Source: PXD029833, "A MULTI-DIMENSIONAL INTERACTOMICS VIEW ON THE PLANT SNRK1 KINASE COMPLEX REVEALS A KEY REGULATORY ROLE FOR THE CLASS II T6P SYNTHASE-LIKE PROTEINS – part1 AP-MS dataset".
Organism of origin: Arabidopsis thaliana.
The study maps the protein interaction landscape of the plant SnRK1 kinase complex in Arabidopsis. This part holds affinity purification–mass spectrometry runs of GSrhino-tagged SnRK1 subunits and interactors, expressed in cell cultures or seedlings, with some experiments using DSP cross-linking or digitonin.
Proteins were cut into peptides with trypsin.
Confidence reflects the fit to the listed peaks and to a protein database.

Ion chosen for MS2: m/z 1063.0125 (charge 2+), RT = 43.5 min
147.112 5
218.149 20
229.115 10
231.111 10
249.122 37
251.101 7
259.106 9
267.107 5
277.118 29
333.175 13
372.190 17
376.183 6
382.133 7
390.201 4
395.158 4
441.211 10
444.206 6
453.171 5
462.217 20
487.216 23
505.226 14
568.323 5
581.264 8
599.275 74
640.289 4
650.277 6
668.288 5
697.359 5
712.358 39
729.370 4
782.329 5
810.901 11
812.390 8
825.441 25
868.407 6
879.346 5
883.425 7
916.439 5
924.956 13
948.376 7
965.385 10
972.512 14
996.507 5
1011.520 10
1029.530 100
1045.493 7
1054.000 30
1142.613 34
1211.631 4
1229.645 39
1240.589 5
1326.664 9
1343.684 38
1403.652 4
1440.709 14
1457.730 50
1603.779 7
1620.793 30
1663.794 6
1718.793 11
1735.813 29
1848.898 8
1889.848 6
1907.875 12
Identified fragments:
ion	m/z
y1	147.112
y2	218.149
y3	333.175
y4	462.217
y5	599.275
y6	712.358
y7	825.441
y8	972.512
y9	1029.530
y10	1142.613
y11	1229.645
y12	1343.684
y13	1457.730
y13++	729.370
y14	1620.793
y14++	810.901
y15	1735.813
y15++	868.407
y16	1848.898
y16++	924.956
b2	277.118
b3	390.201
b4	505.226
b5	668.288
b6	782.329
b14	1663.794
b16	1907.875
y4-H2O	444.206
y5-H2O	581.264
y9-H2O	1011.520
y11-H2O	1211.631
y12-NH3	1326.664
y13-NH3	1440.709
y14-NH3	1603.779
y15-NH3	1718.793
y16-NH3++	916.439
b2-H2O	259.106
b3-H2O	372.190
b4-H2O	487.216
b5-H2O	650.277
b7-NH3	879.346
b8-H2O	965.385
b16-H2O	1889.848
a2	249.122
parent-H2O++	1054.000
internal LD	229.115
internal HE	267.107
internal FLD	376.183
internal HED	382.133
internal HEDA	453.171
Proposed peptide: EFLDYNNSIGFIIHEDAK
Match confidence: very strong, 99%
Modified residues: none
Formula: C97H141N23O31
Bond coverage: 16 of 17
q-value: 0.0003
Precursor neutral mass: 2124.010 Da